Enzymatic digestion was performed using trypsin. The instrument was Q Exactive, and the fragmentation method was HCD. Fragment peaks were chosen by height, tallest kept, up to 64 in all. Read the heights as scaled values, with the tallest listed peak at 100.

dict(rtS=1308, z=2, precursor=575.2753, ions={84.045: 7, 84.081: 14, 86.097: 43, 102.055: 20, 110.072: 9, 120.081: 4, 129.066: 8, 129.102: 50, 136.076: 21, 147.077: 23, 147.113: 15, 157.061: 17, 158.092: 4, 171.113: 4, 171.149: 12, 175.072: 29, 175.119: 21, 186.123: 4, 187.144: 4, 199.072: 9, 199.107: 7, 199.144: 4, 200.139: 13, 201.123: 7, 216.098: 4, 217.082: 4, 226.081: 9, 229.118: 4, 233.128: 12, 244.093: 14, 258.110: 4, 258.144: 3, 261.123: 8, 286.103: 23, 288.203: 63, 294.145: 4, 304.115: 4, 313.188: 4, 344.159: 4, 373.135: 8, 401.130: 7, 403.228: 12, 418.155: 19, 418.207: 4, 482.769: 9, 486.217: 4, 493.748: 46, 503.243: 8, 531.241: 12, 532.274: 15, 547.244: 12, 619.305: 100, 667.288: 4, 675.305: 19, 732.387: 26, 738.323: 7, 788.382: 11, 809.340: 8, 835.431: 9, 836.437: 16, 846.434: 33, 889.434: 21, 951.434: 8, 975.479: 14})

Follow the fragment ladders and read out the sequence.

The precursor appears at m/z 575.2753 with charge 2+; its neutral mass is 1148.536 Da.

Here is the y series, read from the C-terminus and starting from water plus a proton (19.018):
y1 175.119: +156.101 = R
y2 288.203: +113.084 = L/I
y3 403.228: +115.025 = D
y4 532.274: +129.046 = E
y5 619.305: +87.031 = S
y6 732.387: +113.082 = L/I
y7 846.434: +114.047 = N
y8 975.479: +129.045 = E
Delta mass, final y ion to intact peptide (MH+): 174.06 = possibly S + S

Starting from a proton (1.007), the b series reads from the N-terminus:
b2 175.072: +174.065 = possibly S + S
b3 304.115: +129.043 = E
b4 418.155: +114.040 = N
b5 531.241: +113.086 = L/I

Partial sequence: (174.065 Da)ENLSEDLR. Mass does not tell L from I, so L stands for either.

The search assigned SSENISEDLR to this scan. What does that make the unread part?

The gap of 174.065 is SS, calculated 174.064.
Its calculated mass is 1148.531 Da, and the precursor gives 1148.536.

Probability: 0.99
Ion assignments: 175.12 -> y1 +R; 288.20 -> y2 +L; 403.23 -> y3 +D; 532.27 -> y4 +E; 619.31 -> y5 +S; 732.39 -> y6 +I; 846.43 -> y7 +N; 975.48 -> y8 +E; 175.07 -> b2 +SS; 304.12 -> b3 +E; 418.16 -> b4 +N; 531.24 -> b5 +I; 158.09 -> y1-NH3; 157.06 -> b2-H2O; 286.10 -> b3-H2O; 401.13 -> b4-NH3; 147.08 -> a2; 503.24 -> a5; 199.07 -> int. SE-H2O; 201.12 -> int. IS; 216.10 -> int. EN-CO; 217.08 -> int. SE; 226.08 -> int. EN-H2O; 229.12 -> int. DL; 244.09 -> int. EN; 84.05 -> imm E-H2O; 86.10 -> imm L/I; 102.06 -> imm E